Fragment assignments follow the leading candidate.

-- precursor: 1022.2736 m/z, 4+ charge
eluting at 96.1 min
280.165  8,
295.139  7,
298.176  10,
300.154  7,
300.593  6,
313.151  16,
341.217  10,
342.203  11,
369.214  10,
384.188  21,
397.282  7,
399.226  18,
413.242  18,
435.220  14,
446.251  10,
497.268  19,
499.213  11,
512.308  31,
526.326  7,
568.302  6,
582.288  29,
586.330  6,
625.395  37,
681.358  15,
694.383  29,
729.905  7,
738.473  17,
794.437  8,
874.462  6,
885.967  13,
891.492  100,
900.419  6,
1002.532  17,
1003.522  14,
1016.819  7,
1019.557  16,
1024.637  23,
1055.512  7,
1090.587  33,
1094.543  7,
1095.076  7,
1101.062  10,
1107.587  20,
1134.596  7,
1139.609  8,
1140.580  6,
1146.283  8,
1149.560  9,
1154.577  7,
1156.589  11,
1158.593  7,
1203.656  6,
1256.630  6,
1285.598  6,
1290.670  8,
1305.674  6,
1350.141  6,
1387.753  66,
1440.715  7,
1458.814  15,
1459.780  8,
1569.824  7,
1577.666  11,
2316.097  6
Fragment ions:
m/z 435.220: y4+
m/z 582.288: y5+ +F
m/z 681.358: y6+ +V
m/z 794.437: y7+ +L
m/z 891.492: y8+ +P
m/z 446.251: y8++
m/z 1019.557: y9+ +Q
m/z 1090.587: y10+ +A
m/z 1203.656: y11+ +L
m/z 1387.753: y13+ +PS
m/z 694.383: y13++
m/z 1458.814: y14+ +A
m/z 729.905: y14++
m/z 885.967: y17++ +PSQ
m/z 342.203: b3+ +IDL
m/z 413.242: b4+ +A
m/z 512.308: b5+ +V
m/z 625.395: b6+ +L
m/z 738.473: b7+ +L
m/z 1024.637: b10+ +GKT
m/z 874.462: y8-NH3+
m/z 1002.532: y9-NH3+
m/z 1569.824: y15-NH3+
m/z 1149.560: b22-NH3++
m/z 280.165: int PSL-H2O
m/z 295.139: int PSQ-H2O
m/z 298.176: int PSL
m/z 300.154: int DLA
m/z 313.151: int PSQ
m/z 369.214: int APSL
m/z 384.188: int PSQA
m/z 397.282: int LAVL
m/z 399.226: int DLAV
m/z 497.268: int PSLAQ
Best candidate: IDLAVLLGKTPSTMENDSSNLDPSQAPSLAQPLVFSNSK at M+1
Match probability: 0.60
Not ruled out: IDLAVLLGKTPSTMENDSSN(deam)LDPSQAPSLAQPLVFSNSK (0.15); IDLAVLLGKTPSTMEN(deam)DSSNLDPSQAPSLAQPLVFSNSK (0.10)
Protein: Ubiquitin-associated protein 2-like (UBAP2L, Q14157); Taxon: Homo sapiens; Observed mass: 4085.065 Da (M+1 peak)

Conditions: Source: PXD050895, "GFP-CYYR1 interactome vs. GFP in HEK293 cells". This sample is of Homo sapiens origin. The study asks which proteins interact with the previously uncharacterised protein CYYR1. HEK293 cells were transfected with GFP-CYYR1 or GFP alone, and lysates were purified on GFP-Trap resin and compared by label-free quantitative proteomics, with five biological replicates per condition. Experimental condition: strain: HEK293; material: cell lysate; extract: GFP-Trap affinity pull-down. Protease for the digest: trypsin. The mass spectrometer used was Q Exactive HF-X, with HCD as the fragmentation method.